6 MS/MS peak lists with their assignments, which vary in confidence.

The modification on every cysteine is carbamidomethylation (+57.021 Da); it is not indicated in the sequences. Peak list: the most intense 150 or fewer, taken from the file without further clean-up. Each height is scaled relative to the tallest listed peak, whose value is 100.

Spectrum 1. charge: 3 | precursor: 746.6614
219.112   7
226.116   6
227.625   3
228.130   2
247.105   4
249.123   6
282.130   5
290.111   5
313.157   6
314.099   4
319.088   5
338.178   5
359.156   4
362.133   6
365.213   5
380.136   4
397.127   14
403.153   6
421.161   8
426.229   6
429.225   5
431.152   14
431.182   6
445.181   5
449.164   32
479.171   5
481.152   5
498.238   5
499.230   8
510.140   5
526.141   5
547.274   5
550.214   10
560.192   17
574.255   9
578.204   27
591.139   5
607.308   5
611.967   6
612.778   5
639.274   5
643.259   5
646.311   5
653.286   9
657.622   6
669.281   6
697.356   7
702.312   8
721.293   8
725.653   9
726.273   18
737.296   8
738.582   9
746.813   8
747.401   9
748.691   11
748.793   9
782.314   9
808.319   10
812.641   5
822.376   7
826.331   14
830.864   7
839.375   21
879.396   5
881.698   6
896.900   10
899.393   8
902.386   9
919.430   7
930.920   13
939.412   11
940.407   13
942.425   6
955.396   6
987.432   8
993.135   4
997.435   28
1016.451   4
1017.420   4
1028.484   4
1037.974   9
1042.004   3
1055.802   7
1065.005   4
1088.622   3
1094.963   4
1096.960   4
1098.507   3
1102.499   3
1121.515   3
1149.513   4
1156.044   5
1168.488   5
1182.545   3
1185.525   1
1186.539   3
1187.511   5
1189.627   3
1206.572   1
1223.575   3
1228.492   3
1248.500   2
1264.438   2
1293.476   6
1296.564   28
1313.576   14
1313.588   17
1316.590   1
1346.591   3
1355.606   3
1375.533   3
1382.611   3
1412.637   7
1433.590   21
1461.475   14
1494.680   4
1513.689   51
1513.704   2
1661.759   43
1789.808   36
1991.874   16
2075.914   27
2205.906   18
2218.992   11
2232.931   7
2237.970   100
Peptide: [+26.0157]-YGDSEFTVQSTTGHCVHMR
Certainty: 85%
Runners-up: none in contention
Modifications: an acetaldehyde adduct on the N-terminus | Theoretical neutral mass: 2236.9630 Da | Mass error: -0.3 ppm | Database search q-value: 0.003 | Source protein: Heterogeneous nuclear ribonucleoprotein F (Hnrnpf, Q9Z2X1) | Location: 276-294
Matched peaks: 2237.970 is precursor | 1513.689 is y13 | 1789.808 is y15 | 449.164 is b4 | 997.435 is y8 | 1296.564 is y11-NH3 | 578.204 is b5 | 839.375 is y6 | 1313.588 is y11 | 560.192 is b5-H2O | 1991.874 is y17 | 826.331 is b7 | 431.152 is b4-H2O | 550.214 is a5 | 808.319 is b7-H2O | 499.230 is y8++ | 987.432 is y17-H2O++ | 702.312 is y5 | 822.376 is y14-NH3++ | 219.112 is a2 | 1412.637 is y12 | 362.133 is b3 | 1168.488 is y10-NH3 | 479.171 is internal-DSEF | 1016.451 is y18-NH3++ | 247.105 is b2 | 1098.507 is y9 | 1185.525 is y10

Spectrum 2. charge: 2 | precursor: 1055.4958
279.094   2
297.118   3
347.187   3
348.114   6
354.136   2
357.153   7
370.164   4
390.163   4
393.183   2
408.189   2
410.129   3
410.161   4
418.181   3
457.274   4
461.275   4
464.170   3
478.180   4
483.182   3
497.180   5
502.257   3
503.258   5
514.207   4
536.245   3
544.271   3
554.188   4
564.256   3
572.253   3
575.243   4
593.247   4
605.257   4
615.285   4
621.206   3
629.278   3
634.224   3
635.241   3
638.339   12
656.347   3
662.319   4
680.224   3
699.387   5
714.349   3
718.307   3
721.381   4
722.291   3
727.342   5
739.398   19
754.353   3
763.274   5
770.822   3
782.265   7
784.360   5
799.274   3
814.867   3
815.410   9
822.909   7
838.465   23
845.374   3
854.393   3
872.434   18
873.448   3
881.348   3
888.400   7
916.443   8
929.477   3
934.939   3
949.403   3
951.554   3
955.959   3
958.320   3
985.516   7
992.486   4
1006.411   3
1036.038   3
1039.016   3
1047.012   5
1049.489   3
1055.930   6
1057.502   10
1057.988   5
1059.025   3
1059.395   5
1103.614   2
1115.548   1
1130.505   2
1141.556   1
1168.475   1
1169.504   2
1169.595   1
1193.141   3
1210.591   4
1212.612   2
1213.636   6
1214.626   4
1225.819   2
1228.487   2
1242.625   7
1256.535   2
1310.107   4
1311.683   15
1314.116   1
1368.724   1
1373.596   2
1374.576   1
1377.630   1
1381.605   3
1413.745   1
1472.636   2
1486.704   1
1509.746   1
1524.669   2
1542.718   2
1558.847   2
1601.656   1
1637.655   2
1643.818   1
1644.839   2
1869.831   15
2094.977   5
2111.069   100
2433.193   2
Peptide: YDMGSGSTVCTIVTYQTVK
Certainty: 90%
Runners-up: none in contention
Modifications: only the fixed ones | Theoretical neutral mass: 2108.9758 Da | Mass error: +0.6 ppm | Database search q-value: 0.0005 | Source protein: Hypoxia up-regulated protein 1 (Hyou1, Q9JKR6) | Location: 231-249
Matched peaks: 838.465 is y7 | 739.398 is y6 | 1311.683 is y11 | 638.339 is y5 | 916.443 is y17++ | 457.274 is y4-H2O | 554.188 is b5 | 721.381 is y6-H2O | 951.554 is y8 | 799.274 is b8 | 410.129 is b3 | 680.224 is b7-H2O | 656.347 is y11++ | 279.094 is b2 | 1472.636 is b14 | 1212.612 is y10 | 1643.818 is y15

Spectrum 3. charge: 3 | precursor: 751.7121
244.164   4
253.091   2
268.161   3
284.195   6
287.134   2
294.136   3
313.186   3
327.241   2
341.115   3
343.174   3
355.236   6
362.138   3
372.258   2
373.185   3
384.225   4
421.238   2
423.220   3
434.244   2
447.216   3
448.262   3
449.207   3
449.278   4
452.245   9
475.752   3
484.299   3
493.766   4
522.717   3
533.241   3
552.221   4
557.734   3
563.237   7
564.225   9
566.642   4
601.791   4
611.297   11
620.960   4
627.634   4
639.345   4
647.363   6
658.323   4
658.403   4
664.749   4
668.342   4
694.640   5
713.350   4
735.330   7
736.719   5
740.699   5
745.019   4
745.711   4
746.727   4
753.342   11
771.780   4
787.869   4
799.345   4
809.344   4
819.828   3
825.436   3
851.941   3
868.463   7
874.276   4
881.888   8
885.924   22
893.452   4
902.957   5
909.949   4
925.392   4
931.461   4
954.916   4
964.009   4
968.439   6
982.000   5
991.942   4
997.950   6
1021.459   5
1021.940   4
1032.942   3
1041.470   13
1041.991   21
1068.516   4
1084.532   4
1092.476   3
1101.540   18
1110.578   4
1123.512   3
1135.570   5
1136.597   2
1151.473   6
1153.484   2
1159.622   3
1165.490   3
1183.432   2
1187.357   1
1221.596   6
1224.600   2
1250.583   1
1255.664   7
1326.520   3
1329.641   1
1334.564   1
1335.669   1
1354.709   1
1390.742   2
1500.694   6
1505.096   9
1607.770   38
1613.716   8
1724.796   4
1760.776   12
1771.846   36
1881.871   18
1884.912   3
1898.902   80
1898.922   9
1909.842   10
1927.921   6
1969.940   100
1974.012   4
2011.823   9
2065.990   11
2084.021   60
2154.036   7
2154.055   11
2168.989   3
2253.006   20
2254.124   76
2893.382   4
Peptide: VALAQYSDALHN[+0.9840]EFQLGTFK
Certainty: 25%
Runners-up: VALAQYSDALHNEFQ[+0.9840]LGTFK - 10%
Matched peaks, assuming the first: 1969.940 is y17 | 1898.902 is y16 | 1607.770 is y14 | 885.924 is y15++ | 1041.991 is y18++ | 1881.871 is y16-NH3 | 2154.055 is y19 | 2065.990 is y18-NH3 | 611.297 is y10++ | 452.245 is y4 | 284.195 is b3 | 1221.596 is y10 | 355.236 is b4 | 1068.516 is y19-H2O++ | 384.225 is internal-ALAQ | 745.711 is precursor-H2O+++ | 1084.532 is y9 | 313.186 is internal-LAQ | 434.244 is y4-H2O | 327.241 is a4

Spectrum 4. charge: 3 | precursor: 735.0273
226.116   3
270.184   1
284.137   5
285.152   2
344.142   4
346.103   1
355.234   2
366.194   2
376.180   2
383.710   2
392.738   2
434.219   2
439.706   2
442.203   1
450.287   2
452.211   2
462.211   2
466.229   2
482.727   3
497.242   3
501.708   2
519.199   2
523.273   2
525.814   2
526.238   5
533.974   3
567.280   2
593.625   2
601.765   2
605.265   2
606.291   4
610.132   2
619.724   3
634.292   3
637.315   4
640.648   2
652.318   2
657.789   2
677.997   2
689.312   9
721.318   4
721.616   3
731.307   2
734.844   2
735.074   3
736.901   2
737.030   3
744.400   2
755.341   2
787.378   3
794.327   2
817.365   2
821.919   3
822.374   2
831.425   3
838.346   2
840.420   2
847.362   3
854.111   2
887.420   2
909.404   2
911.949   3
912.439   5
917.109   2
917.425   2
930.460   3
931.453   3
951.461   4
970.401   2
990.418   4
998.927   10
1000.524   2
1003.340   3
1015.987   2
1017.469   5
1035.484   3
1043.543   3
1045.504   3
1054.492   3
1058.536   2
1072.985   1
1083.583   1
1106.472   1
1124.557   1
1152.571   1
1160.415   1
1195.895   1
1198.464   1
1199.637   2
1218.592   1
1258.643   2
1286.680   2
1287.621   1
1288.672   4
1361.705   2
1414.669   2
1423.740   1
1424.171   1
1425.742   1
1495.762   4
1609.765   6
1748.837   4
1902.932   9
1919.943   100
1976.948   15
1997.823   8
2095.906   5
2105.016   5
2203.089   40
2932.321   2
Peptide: PWPNVDAHSGVLLQYYGMR
Certainty: 99%
Runners-up: none in contention
Modifications: none | Theoretical neutral mass: 2202.0680 Da | Mass error: -3.6 ppm | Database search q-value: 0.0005 | Source protein: Citrate synthase (Csl, Q80X68) | Location: 397-415
Matched peaks: 1919.943 is y17 | 2203.089 is precursor | 689.312 is y5 | 1902.932 is y17-NH3 | 1609.765 is y14 | 526.238 is y4 | 284.137 is b2 | 912.439 is b16-NH3++ | 951.461 is y17-H2O++ | 637.315 is b12++ | 634.292 is internal-PNVDAH | 930.460 is y7 | 911.949 is y16++ | 1043.543 is y8 | 640.648 is y17+++ | 817.365 is y6 | 1199.637 is y10 | 355.234 is internal-LLQ | 917.425 is b8 | 1286.680 is y11 | 1423.740 is y12

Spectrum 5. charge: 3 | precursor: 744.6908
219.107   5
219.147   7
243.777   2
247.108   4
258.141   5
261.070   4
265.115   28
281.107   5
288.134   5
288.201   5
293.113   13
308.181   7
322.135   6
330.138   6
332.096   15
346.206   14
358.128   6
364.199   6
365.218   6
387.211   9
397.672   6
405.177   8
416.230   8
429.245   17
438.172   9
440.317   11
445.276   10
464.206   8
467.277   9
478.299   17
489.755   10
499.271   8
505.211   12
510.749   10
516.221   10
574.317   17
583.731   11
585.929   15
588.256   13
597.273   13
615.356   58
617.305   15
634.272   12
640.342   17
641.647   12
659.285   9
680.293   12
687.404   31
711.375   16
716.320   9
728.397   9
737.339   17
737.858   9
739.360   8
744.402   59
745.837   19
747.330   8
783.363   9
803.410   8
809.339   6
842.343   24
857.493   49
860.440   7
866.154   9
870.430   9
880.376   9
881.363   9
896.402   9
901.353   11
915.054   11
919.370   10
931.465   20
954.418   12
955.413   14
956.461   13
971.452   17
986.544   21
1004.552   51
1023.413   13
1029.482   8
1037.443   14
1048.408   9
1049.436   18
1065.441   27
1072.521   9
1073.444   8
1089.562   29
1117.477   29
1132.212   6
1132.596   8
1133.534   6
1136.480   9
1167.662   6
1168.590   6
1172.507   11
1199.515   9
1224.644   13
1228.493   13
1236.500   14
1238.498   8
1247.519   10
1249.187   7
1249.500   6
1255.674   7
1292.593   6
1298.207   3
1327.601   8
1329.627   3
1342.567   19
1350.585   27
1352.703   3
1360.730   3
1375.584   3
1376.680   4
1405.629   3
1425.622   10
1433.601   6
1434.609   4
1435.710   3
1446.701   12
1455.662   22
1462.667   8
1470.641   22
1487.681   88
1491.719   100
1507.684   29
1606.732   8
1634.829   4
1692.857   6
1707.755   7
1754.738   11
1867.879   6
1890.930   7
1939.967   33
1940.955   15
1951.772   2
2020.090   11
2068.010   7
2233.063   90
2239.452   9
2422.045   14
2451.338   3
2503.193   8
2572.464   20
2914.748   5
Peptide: YETEKNN[+0.9840]GAGYFLEHLAFK
Certainty: 85%
Runners-up: none in contention
Modifications: deamidation on N7 | Theoretical neutral mass: 2231.0535 Da | Mass error: -1.3 ppm | Source protein: Cytochrome b-c1 complex subunit 1, mitochondrial (Uqcrc1, Q9CZ13) | Location: 81-99
Matched peaks: 615.356 is y5 | 1004.552 is y8 | 857.493 is y7 | 1939.967 is y17 | 265.115 is a2 | 1065.441 is b10 | 1470.641 is b13-H2O | 986.544 is y8-H2O | 429.245 is y7++ | 478.299 is y4 | 1940.955 is y17 iso1 | 1037.443 is a10 | 1224.644 is y10 | 1228.493 is b11 | 293.113 is b2 | 634.272 is b5-NH3 | 1754.738 is b15 | 919.370 is b8-H2O | 1048.408 is b10-NH3 | 880.376 is b7 | 747.330 is b6-H2O | 308.181 is y5++ | 1692.857 is y15-NH3 | 809.339 is b14++ | 365.218 is y3 | 1375.584 is b12 | 1352.703 is y12

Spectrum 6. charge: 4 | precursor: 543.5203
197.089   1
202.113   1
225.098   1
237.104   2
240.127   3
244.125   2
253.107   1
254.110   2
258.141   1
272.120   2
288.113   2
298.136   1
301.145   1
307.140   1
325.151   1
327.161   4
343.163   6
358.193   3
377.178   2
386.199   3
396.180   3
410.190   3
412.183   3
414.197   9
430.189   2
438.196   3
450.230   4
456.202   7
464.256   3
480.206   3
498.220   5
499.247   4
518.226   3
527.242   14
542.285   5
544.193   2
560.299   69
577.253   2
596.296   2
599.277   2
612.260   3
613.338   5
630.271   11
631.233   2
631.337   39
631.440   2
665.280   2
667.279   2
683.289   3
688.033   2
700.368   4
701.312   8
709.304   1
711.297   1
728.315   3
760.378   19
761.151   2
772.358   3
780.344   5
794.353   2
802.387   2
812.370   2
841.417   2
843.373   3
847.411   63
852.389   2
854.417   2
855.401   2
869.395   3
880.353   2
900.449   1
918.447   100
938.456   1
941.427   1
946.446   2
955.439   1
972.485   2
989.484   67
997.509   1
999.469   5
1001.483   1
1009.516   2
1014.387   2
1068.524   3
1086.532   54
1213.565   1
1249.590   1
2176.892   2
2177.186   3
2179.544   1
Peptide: SAEPAPSSKETPAASEAPSSAAK
Certainty: 90%
Runners-up: none in contention
Modifications: none | Theoretical neutral mass: 2170.0390 Da | Mass error: +6.0 ppm | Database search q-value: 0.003 | Source protein: Brain acid soluble protein 1 (Basp1, Q91XV3) | Location: 173-195
Matched peaks: 918.447 is y10 | 560.299 is y6 | 989.484 is y11 | 847.411 is y9 | 1086.532 is y12 | 631.337 is y7 | 760.378 is y8 | 527.242 is internal-PAASEA | 414.197 is internal-PSSAA | 456.202 is b5 | 327.161 is internal-PAAS | 438.196 is b5-H2O | 1068.524 is y12-H2O | 596.296 is y19+++ | 272.120 is internal-PSS | 254.110 is internal-PSS-H2O | 258.141 is internal-KE | 709.304 is b8-H2O | 298.136 is internal-AEP

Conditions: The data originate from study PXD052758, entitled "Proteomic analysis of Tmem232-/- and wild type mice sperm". organism=Mus musculus. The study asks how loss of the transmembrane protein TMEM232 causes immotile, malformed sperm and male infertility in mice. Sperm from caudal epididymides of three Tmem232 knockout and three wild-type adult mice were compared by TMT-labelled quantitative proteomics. Sperm lysed in 8 M urea with protease inhibitors, sonicated, BCA-quantified, trypsin-digested, TMT-labelled; UPLC coupled to timsTOF Pro; MaxQuant search against UniProt mouse. For digestion, trypsin was used. The instrument in this experiment was timsTOF Pro. These are deconvoluted peaks, so an ion of higher charge, the precursor included, can appear at its 1+ m/z.